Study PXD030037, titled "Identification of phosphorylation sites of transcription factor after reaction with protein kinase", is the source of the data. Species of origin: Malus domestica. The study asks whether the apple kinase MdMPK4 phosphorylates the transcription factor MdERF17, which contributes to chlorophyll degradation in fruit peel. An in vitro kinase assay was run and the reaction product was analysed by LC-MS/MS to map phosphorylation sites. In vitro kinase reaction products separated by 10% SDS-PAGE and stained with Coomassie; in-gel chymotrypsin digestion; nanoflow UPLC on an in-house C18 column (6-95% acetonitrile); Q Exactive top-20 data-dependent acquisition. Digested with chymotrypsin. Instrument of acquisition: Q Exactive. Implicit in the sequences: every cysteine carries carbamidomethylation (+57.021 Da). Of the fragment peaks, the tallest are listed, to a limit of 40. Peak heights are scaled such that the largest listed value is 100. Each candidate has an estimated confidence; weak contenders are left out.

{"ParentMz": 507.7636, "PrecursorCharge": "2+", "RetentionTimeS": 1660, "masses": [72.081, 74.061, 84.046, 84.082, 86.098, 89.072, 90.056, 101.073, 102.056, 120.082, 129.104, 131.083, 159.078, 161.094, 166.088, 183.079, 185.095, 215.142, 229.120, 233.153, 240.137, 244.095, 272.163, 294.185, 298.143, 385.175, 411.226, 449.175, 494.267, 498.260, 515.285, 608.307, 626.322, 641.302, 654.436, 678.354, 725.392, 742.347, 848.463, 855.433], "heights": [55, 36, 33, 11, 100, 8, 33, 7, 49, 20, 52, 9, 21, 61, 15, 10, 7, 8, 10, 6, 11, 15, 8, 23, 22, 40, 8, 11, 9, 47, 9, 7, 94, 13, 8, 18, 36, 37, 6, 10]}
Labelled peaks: 72.081 -> immonium V | 84.046 -> immonium E-H2O | 86.098 -> immonium L/I | 90.056 -> y1 | 101.073 -> immonium Q | 102.056 -> immonium E | 161.094 -> y2 | 185.095 -> b2 | 229.120 -> VE internal | 298.143 -> PAE internal | 385.175 -> b4 | 411.226 -> PAEI internal | 498.260 -> b5 | 608.307 -> b6-H2O | 626.322 -> b6 | 725.392 -> b7
Top candidate: SPAEIQVEAA
Assignment confidence: secure, 99%
Other contenders: none in contention
Explained intensity: 62% | Bonds covered: 7 of 9 | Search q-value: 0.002 | Peptide ends: one end was not made by the enzyme